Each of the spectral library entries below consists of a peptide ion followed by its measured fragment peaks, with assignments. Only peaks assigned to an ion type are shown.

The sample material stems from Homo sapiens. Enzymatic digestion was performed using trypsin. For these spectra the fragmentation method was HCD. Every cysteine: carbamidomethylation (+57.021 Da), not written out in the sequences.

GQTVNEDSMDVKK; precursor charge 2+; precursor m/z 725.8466
129.1024	41	y1-H2O
130.0866	7	y1-NH3
147.1130	25	y1
169.0608	43	b2-NH3
173.1286	35	int TV-CO
186.0876	86	b2
201.1235	13	int TV
269.1243	62	b3-H2O
270.1057	8	b3-NH3
275.2085	13	y2
287.1349	65	b3
368.1927	29	b4-H2O
374.2749	26	y3
489.3011	10	y4
707.3771	25	y6
822.4020	35	y7
933.4233	10	y8-H2O
951.4362	20	y8
1048.4568	9	y9-NH3
1065.4921	100	y9
1164.5490	41	y10
1248.5752	11	y11-NH3
1265.6012	54	y11
P(correct): 0.99

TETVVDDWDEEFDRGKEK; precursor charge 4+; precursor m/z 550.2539
120.0811	49	imm(F)
129.1024	25	y1-H2O
130.0863	16	y1-NH3
147.1128	16	y1
159.0919	100	imm(W)
173.1284	35	int TV-CO
201.1242	23	int TV
203.1025	26	a2
231.0977	27	b2
314.1343	28	b3-H2O
332.1447	23	b3
413.2039	39	b4-H2O
431.2130	17	b4
504.7549	16	y8++
569.2798	46	y9++
617.7856	13	y10-H2O++
626.7931	78	y10++
711.3253	12	y11-NH3++
719.8389	22	y11++
884.3927	17	y14++
P(correct): 0.99

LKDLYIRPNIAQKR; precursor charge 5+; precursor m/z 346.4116
136.0758	100	imm(Y)
175.1191	29	y1
303.2138	16	y2
329.2180	15	a3
357.2132	21	b3
365.8965	54	y9+++
414.2470	15	y3-NH3
420.2508	16	y10+++
431.2726	54	y3
481.2884	39	int IRPN
483.2860	10	y8-NH3++
485.2847	10	y4-NH3
491.7980	18	y8++
502.3101	50	y4
548.3411	32	y9++
629.8727	27	y10++
P(correct): 0.99